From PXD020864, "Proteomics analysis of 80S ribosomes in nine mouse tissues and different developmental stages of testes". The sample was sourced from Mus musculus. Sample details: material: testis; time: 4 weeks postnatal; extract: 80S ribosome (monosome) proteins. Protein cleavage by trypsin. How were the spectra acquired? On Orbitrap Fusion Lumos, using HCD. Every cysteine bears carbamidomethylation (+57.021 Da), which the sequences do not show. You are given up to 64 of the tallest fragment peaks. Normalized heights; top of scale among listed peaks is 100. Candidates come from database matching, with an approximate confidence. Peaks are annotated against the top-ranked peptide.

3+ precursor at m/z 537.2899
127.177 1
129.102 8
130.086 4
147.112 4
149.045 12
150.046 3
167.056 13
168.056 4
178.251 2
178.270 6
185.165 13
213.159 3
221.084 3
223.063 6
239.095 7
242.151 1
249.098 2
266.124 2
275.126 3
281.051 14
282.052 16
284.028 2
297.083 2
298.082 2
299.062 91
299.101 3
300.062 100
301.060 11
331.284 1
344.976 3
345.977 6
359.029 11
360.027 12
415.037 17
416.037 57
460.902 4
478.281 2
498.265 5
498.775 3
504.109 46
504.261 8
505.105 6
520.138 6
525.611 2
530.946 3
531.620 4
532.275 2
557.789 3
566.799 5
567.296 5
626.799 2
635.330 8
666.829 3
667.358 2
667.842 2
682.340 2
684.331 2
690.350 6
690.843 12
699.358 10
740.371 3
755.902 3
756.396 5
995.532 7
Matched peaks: 147.112 y1 +K, 995.532 y8, 498.265 y8(2+), 566.799 y9(2+) +H, 635.330 y10(2+) +H, 699.358 y11(2+) +Q, 755.902 y12(2+) +I, 213.159 b2 +VI, 478.281 b4 +QH, 129.102 y1-H2O, 130.086 y1-NH3, 557.789 y9-H2O(2+), 690.350 y11-H2O(2+), 690.843 y11-NH3(2+), 666.829 b11-H2O(2+), 185.165 a2, 531.620 precursor-NH3(3+), 567.296 y9(2+) 13C
Best hit: VIQHHPDRHETLK [90%]
Modifications: none; Chemical formula: C70H112N24O20; Error: -0.4 ppm; Matched intensity: 17%; From protein: THO complex subunit 7 homolog (Thoc7, Q7TMY4); Species: Mus musculus; Observed mass: 1608.848 Da; Stretches of unproven order: P6-L12